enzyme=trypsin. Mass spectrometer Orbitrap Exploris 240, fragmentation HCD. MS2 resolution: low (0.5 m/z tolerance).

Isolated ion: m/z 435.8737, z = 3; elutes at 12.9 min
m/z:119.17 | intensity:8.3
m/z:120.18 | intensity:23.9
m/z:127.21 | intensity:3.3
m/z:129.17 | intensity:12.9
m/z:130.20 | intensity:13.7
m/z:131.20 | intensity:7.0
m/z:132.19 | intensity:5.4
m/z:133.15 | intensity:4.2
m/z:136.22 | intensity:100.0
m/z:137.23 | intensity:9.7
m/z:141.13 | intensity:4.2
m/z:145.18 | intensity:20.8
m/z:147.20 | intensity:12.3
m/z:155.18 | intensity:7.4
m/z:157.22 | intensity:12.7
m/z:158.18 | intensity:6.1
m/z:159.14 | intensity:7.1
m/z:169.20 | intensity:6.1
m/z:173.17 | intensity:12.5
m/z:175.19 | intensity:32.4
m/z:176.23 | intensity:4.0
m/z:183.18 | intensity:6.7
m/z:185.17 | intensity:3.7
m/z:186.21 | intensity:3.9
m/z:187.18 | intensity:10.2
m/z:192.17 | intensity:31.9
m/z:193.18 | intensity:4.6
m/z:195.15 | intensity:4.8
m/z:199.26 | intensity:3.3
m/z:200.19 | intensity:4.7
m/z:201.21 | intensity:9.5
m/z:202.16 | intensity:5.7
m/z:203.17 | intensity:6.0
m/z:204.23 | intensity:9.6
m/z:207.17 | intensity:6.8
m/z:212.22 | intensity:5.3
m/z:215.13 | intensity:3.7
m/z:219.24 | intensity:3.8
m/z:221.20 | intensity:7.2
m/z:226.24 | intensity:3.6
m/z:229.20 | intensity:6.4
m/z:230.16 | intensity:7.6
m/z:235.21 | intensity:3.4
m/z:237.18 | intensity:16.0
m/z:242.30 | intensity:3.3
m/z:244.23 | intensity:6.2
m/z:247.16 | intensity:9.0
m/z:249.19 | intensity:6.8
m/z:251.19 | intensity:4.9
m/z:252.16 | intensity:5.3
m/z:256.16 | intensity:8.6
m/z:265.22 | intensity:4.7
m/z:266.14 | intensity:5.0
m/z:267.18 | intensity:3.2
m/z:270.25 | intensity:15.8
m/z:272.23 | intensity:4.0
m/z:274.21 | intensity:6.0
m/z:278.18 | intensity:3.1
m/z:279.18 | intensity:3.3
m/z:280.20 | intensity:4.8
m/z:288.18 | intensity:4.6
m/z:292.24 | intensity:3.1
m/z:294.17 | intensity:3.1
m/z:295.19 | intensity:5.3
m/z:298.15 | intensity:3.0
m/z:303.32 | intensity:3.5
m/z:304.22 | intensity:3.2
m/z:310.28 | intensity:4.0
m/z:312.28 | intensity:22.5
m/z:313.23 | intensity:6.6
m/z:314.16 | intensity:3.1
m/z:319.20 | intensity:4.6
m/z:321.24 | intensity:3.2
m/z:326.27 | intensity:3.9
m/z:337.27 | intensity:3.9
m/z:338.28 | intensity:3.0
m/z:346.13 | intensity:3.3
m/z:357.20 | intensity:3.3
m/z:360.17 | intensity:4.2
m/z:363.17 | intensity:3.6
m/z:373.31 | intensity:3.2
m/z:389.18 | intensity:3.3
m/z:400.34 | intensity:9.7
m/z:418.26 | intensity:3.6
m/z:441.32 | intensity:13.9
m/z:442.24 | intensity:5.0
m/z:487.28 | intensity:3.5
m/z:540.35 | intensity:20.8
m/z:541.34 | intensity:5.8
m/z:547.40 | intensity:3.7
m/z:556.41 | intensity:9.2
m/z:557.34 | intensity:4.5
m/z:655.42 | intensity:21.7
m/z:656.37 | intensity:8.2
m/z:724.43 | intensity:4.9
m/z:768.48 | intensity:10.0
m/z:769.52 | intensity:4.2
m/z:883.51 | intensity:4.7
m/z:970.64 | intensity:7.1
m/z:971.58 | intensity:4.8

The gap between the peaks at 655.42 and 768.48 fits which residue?
Observed 113.06, residue mass 113.08, matched to leucine or isoleucine (L/I).

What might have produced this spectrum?
YTASDLDVEHR (firm)

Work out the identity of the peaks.
| m/z | ion |
|---|---|
| 136.22 | imm. Y |
| 175.19 | y1 |
| 312.28 | y2 |
| 655.42 | y5 |
| 540.35 | y4 |
| 237.18 | a2 |
| 441.32 | y3 |
| 157.22 | y1-H2O |
| 768.48 | y6 |
| 247.16 | b2-H2O |
| 656.37 | y5 isotope |
| 541.34 | y4 isotope |
| 265.22 | b2 |
| 883.51 | y7 |
| 769.52 | y6 isotope |

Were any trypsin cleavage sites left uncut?
No missed cleavages.

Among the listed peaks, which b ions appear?
b2.